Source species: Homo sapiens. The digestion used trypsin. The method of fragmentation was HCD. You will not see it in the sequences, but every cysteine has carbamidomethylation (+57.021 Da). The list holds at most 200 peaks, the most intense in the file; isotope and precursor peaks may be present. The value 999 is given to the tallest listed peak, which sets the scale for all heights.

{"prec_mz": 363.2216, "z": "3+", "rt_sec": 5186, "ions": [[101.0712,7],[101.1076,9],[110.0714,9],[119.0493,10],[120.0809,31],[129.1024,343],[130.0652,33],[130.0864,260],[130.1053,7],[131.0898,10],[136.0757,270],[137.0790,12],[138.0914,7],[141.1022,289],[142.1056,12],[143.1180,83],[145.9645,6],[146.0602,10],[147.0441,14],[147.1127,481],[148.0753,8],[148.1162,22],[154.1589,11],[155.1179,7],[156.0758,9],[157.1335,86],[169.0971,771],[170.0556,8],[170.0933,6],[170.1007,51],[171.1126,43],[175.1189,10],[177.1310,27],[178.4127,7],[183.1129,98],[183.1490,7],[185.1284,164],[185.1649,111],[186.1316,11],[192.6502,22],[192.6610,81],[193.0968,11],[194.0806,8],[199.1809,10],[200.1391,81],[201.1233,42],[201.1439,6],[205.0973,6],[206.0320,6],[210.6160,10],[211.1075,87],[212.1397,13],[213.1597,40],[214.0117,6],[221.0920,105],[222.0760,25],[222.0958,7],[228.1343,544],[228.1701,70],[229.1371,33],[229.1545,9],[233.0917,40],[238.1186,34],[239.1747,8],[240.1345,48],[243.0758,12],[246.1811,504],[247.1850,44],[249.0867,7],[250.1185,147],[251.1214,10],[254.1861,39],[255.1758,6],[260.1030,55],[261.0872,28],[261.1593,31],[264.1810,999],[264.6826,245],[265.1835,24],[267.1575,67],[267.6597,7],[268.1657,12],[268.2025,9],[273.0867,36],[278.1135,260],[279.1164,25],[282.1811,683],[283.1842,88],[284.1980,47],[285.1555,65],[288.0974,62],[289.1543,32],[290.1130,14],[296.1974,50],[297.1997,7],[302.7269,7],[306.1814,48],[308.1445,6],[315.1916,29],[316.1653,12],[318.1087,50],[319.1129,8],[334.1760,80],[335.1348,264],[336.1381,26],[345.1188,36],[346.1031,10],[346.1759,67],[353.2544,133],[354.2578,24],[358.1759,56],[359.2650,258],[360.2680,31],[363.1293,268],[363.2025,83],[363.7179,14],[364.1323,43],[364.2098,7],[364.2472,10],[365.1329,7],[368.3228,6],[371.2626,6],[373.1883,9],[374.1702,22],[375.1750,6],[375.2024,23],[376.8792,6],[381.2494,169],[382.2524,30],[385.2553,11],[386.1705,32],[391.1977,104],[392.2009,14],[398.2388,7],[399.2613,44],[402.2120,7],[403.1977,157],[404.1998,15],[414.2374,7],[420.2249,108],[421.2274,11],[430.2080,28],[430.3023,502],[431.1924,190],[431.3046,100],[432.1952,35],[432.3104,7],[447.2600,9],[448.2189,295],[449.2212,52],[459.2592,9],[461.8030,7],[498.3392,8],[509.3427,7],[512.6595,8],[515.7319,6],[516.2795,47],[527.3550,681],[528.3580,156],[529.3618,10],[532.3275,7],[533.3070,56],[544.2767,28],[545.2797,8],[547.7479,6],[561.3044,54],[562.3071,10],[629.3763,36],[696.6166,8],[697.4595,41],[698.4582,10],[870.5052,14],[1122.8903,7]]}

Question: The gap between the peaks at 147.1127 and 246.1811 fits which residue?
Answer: The peaks are 99.0684 apart, matching valine (V) with residue mass 99.0684.

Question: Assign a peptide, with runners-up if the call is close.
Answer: {"LNYGIPAIVK": "99%"}

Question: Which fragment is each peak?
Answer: 147.11 y1+, 246.18 y2+, 359.27 y3+, 430.30 y4+, 527.36 y5+, 264.18 y5++, 697.46 y7+, 228.13 b2+, 391.20 b3+, 448.22 b4+, 561.30 b5+, 129.10 y1-H2O+, 130.09 y1-NH3+, 228.17 y2-H2O+, 229.15 y2-NH3+, 211.11 b2-NH3+, 373.19 b3-H2O+, 374.17 b3-NH3+, 430.21 b4-H2O+, 431.19 b4-NH3+, 544.28 b5-NH3+, 200.14 a2+, 420.22 a4+, 533.31 a5+, 141.10 int(PA-CO), 143.12 int(GI-CO), 157.13 int(AI-CO), 169.10 int(PA), 171.11 int(GI), 185.13 int(AI), 185.16 int(IV-CO), 193.10 int(YG-CO), 213.16 int(IV), 221.09 int(YG), 250.12 int(NY-CO), 268.17 int(GIP), 278.11 int(NY), 282.18 int(IPA), 284.20 int(AIV), 334.18 int(YGI), 335.13 int(NYG), 381.25 int(PAIV), 101.11 immonium K, 136.08 immonium Y, 130.11 y1-H2O+ 13C, 131.09 y1-NH3+ 13C, 137.08 immonium Y 13C, 142.11 int(PA-CO) 13C, 148.12 y1+ 13C, 170.10 int(PA) 13C, 186.13 int(AI) 13C, 201.14 a2+ 13C, 222.10 int(YG) 13C, 229.14 b2+ 13C, 247.19 y2+ 13C, 251.12 int(NY-CO) 13C, 264.68 y5++ 13C, 265.18 y5++ 13C2, 279.12 int(NY) 13C, 283.18 int(IPA) 13C, 336.14 int(NYG) 13C, 360.27 y3+ 13C, 375.18 b3-NH3+ 13C, 382.25 int(PAIV) 13C, 392.20 b3+ 13C, 421.23 a4+ 13C, 431.30 y4+ 13C, 432.20 b4-NH3+ 13C, 432.31 y4+ 13C2, 449.22 b4+ 13C, 528.36 y5+ 13C, 529.36 y5+ 13C2, 545.28 b5-NH3+ 13C, 562.31 b5+ 13C, 698.46 y7+ 13C

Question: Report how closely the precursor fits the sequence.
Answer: The error is -0.7 ppm relative to the theoretical m/z of 363.2219.

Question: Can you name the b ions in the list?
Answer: b2, b3, b4 and b5.